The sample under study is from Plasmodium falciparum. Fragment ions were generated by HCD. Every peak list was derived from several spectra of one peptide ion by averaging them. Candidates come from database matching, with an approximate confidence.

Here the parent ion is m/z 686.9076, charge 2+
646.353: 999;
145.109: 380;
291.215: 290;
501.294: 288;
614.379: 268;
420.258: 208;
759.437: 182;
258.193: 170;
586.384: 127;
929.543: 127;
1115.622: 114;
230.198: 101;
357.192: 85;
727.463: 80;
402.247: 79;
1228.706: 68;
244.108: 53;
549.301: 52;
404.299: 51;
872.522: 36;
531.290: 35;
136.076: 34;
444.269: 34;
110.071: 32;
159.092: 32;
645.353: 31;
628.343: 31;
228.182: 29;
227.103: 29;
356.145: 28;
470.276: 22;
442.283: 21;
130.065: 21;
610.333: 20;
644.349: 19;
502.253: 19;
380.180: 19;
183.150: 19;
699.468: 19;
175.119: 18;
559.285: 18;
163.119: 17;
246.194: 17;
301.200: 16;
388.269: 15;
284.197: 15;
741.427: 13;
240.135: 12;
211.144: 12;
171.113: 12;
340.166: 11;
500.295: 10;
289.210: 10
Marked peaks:
291.22 y1
420.26 y2
549.30 y3
646.35 y4
759.44 y5
872.52 y6
929.54 y7
1115.62 y8
258.19 b1
444.27 b2
501.29 b3
614.38 b4
727.46 b5
402.25 y2-H2O
531.29 y3-H2O
628.34 y4-H2O
741.43 y5-H2O
230.20 a1
586.38 a4
699.47 a5
171.11 internal-GL
183.15 internal-LP-CO
211.14 internal-LP
227.10 internal-PE
244.11 internal-WG
284.20 internal-GLL
356.15 internal-PEE
357.19 internal-WGL
470.28 internal-WGLL
159.09 Imm-W
145.11 whole tag
Proposed peptide: [iTRAQ4plex]-LWGLLPEEK[iTRAQ4plex]
Estimated probability: 0.99
Modified residues: an iTRAQ 4-plex tag on the N-terminus and an iTRAQ 4-plex tag on K9
Monoisotopic mass: 1371.8006 Da
Bond coverage: 8 of 8
Order taken from the database: none